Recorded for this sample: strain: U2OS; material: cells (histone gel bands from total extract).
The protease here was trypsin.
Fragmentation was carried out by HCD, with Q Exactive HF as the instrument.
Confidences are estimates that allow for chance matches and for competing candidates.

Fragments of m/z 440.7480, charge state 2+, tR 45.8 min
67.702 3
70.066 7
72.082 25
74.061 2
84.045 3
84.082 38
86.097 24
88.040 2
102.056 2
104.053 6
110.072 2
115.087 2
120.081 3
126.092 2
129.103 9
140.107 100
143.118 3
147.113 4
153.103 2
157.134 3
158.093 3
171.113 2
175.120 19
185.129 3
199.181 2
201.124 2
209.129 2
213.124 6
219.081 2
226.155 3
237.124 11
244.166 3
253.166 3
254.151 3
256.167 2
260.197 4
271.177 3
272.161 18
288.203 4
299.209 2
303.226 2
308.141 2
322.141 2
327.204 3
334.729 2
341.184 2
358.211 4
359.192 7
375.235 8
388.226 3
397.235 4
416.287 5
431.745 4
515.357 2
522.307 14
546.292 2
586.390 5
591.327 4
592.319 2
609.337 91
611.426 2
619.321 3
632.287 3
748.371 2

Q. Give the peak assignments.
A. 175.120 -> y(1) | 288.203 -> y(2) | 375.235 -> y(3) | 522.307 -> y(4) | 609.337 -> y(5) | 397.235 -> y(6)^2 | 272.161 -> b(2) | 359.192 -> b(3) | 158.093 -> y(1)-17 | 271.177 -> y(2)-17 | 358.211 -> y(3)-17 | 591.327 -> y(5)-18 | 388.226 -> y(6)-18^2 | 254.151 -> b(2)-18 | 341.184 -> b(3)-18 | 244.166 -> a(2) | 431.745 -> p-18^2 | 201.124 -> internal-SL | 322.141 -> internal-SFS | 86.097 -> Imm-L/I | 120.081 -> Imm-F

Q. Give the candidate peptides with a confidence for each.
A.
- SK(prop)SFSLR 0.90